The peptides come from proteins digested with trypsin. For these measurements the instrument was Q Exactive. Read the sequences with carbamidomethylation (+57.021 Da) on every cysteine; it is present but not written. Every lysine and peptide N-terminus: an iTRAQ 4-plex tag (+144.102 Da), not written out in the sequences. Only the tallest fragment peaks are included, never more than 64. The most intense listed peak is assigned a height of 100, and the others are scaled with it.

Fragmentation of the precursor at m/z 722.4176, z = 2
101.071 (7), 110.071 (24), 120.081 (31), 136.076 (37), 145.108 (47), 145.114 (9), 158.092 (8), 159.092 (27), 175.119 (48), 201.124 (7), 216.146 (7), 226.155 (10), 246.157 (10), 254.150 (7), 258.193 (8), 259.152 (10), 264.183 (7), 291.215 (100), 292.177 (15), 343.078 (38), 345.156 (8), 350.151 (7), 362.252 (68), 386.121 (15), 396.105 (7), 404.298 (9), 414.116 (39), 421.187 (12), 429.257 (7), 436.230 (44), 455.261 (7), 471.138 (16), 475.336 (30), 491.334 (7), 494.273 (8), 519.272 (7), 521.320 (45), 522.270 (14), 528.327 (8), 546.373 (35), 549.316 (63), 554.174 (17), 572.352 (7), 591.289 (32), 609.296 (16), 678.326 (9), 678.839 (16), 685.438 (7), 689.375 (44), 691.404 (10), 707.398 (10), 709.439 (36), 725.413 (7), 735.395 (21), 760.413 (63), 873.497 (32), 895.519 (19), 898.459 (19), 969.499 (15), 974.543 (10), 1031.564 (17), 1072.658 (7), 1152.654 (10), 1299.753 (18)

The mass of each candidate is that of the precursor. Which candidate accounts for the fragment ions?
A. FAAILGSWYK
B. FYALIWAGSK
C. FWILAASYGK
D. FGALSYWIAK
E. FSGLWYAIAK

Candidate E: FSGLWYAIAK. How many b and y ions does each candidate match? 3 for A, 3 for B, 3 for C, 6 for D and 13 for E.

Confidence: almost certain
Matched peaks:
Imm-F	120.08
Imm-Y	136.08
whole tag	145.11
Imm-W	159.09
a1+	264.18
y1+	291.22
b1+	292.18
int WY	350.15
y2+	362.25
int WYA	421.19
b3+	436.23
y3+	475.34
a4+	521.32
y4+	546.37
b4+	549.32
a5+	707.40
y5+	709.44
b5+	735.40
y6+	895.52
b6+	898.46
b7+	969.50
y9+	1152.65